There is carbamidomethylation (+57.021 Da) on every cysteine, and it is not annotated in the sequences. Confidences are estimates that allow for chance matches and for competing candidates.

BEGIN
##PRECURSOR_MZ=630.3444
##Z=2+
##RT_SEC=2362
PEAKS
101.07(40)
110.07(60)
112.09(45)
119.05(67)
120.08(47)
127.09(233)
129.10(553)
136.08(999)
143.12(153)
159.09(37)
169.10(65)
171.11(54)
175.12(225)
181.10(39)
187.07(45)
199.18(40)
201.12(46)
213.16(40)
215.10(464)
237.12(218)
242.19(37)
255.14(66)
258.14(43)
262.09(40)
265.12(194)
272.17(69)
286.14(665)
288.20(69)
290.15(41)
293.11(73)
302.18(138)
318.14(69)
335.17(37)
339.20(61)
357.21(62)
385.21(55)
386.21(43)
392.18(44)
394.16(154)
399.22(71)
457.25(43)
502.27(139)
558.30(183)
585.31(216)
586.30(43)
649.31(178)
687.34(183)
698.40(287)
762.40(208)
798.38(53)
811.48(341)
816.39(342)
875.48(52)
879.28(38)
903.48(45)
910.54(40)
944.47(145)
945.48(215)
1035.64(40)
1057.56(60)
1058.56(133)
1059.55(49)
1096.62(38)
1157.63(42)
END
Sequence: VDAVLLM(ox)GGNVR 0.50; else VDAVLIM(ox)GGNVR 0.50
Neutral mass: 1258.674 Da
Explained peaks, assuming the first:
112.09: immonium R-NH3
175.12: y_1
215.10: b_2
258.14: a_3
262.09: int. M(ox)GG
286.14: b_3
357.21: a_4
385.21: b_4
399.22: int. DAVL
502.27: y_5
585.31: y_6-CH4SO
649.31: y_6
698.40: y_7-CH4SO
762.40: y_7
811.48: y_8-CH4SO
875.48: y_8
1096.62: y_11-CH4SO

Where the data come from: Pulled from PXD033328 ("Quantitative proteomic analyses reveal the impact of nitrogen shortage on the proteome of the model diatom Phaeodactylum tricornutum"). Sample source (organism): Phaeodactylum tricornutum. Experimental condition: strain: Pt1 CCMP2561; material: cells; time: 7 days. Enzymatic digestion was performed using trypsin. Instrument and fragmentation method: Q Exactive HF, HCD.